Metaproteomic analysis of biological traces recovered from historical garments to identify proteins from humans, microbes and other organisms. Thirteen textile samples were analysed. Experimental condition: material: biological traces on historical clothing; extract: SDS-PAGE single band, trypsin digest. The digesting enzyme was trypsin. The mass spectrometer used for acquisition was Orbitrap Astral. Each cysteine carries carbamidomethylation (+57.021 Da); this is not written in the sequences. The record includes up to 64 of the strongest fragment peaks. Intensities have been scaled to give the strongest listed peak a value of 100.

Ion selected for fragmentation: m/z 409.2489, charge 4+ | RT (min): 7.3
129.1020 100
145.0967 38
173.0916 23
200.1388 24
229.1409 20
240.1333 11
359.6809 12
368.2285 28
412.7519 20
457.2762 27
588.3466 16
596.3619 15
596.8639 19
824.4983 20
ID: TAAAKPAAKPAAKPAAAK - leaning, 75%; else PAAKTAAAKPAAKPAAAK - doubtful, 5%
Measured neutral mass: 1632.966 Da
Matched peaks under the best match: y3++ = 145.0967; y5 = 457.2762; y5++ = 229.1409; y9 = 824.4983; y9++ = 412.7519; y13++ = 596.3619; b2 = 173.0916; y1-H2O = 129.1020; y2-H2O = 200.1388; int. PAA = 240.1333; int. AAKP = 368.2285; y13++ isotope = 596.8639